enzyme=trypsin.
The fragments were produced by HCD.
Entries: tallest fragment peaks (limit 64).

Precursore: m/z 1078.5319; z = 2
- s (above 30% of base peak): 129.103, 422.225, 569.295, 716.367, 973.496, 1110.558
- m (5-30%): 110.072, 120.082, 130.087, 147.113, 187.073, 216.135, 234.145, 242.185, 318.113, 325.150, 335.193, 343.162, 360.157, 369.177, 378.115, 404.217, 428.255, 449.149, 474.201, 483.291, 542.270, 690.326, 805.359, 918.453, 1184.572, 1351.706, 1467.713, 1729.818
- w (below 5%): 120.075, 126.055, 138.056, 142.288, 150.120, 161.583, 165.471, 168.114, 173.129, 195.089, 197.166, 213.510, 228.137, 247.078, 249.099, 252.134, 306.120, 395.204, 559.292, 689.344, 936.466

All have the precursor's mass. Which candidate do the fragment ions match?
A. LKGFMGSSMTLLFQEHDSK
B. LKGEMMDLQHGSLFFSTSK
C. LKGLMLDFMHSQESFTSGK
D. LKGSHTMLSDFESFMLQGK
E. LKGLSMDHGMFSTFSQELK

Final answer: B, LKGEMMDLQHGSLFFSTSK.

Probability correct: 99%
Identified fragments: Imm-H at 110.072, Imm-F at 120.082, y(1)-18 at 129.103, y(1)-17 at 130.087, y(1) at 147.113, internal GE at 187.073, internal HG at 195.089, y(2)-18 at 216.135, y(2) at 234.145, b(2) at 242.185, internal MD at 247.078, internal GEM at 318.113, y(3) at 335.193, internal MDL at 360.157, internal MMD at 378.115, internal HGSL at 395.204, y(4)-18 at 404.217, y(4) at 422.225, b(4) at 428.255, b(5)-17 at 542.270, b(5) at 559.292, y(5) at 569.295, b(6) at 690.326, y(6) at 716.367, b(7) at 805.359, b(8) at 918.453, y(9) at 973.496, y(10) at 1110.558, y(12) at 1351.706